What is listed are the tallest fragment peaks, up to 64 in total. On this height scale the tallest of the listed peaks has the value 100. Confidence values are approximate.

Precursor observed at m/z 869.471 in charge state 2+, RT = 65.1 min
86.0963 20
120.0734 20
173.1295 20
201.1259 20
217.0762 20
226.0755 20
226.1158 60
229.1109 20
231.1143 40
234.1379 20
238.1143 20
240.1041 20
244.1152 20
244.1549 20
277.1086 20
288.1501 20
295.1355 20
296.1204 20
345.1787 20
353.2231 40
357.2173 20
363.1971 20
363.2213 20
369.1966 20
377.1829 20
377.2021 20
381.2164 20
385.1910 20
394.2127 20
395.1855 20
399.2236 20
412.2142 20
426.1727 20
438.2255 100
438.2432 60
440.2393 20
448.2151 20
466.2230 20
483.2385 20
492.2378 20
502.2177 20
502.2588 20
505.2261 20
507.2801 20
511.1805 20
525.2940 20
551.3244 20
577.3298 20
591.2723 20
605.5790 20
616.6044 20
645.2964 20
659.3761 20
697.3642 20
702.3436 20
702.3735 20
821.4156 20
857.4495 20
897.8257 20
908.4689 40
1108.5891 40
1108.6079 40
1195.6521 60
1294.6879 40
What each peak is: immonium L/I = 86.0963; b3-18 = 226.1158; b4 = 357.2173; y3-18 = 363.1971; y3 = 381.2164; y4 = 438.2432; b6-18 = 525.2940; y5 = 551.3244; y8 = 908.4689; y10 = 1108.5891; y11 = 1195.6521; y12 = 1294.6879
Top candidate: GVSLSVSSLDLEIGFSK [90%]
Molecular formula: C77H128N18O27
Intensity explained: 26%
Bond coverage: 8 of 16
Order taken from the database: G1-L4, S8-L9, D10-E12, F15-K17

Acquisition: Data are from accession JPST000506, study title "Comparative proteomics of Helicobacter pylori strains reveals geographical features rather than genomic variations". Experimental condition: organism: Helicobacter pylori. The protein sample was treated with trypsin for digestion.